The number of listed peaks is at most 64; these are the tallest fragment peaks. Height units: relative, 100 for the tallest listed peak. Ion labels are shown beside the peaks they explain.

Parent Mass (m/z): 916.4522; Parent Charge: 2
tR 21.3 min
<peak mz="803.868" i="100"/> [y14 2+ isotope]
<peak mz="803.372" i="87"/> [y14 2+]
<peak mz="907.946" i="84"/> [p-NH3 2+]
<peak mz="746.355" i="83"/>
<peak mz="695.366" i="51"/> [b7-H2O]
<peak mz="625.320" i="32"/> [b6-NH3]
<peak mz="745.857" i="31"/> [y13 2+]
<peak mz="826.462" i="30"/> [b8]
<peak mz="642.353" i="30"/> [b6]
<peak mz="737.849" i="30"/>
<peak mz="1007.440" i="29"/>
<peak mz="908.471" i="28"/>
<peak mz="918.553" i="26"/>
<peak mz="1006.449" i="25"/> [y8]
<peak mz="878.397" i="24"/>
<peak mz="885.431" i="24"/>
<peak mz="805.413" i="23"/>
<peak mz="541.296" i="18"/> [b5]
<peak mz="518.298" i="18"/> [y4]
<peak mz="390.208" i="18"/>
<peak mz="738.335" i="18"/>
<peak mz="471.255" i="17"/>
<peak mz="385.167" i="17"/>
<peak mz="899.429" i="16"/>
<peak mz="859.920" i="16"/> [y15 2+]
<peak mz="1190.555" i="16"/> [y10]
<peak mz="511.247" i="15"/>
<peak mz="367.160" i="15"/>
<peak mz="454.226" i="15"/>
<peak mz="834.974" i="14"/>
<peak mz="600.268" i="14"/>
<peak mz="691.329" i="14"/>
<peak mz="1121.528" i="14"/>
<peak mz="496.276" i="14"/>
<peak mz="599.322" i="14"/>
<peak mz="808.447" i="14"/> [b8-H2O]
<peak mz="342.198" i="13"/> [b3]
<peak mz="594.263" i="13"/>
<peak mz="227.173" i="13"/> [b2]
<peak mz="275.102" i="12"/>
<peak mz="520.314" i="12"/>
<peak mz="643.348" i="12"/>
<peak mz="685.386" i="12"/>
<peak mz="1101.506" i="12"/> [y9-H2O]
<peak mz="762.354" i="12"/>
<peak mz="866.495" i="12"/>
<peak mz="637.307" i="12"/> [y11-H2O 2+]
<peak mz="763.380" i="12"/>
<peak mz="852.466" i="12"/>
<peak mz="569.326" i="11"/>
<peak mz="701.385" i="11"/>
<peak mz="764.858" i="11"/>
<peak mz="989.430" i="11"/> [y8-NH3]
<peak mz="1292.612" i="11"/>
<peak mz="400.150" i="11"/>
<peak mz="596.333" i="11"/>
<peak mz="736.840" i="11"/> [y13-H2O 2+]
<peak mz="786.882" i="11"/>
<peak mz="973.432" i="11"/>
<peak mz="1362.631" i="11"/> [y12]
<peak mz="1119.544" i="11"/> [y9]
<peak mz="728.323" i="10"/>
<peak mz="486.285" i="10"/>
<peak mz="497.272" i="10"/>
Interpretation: LIDQATAIEDDETRNK (confidence 99%)
Molecular formula: C75H126N22O31; Bond coverage: 9 of 15; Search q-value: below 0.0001; Stretches of unproven order: E9-E12, T13-K16

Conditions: The sample under study is from Flavobacterium sp. F52. Proteins were subjected to digestion with trypsin. The measurements were made on Orbitrap Fusion.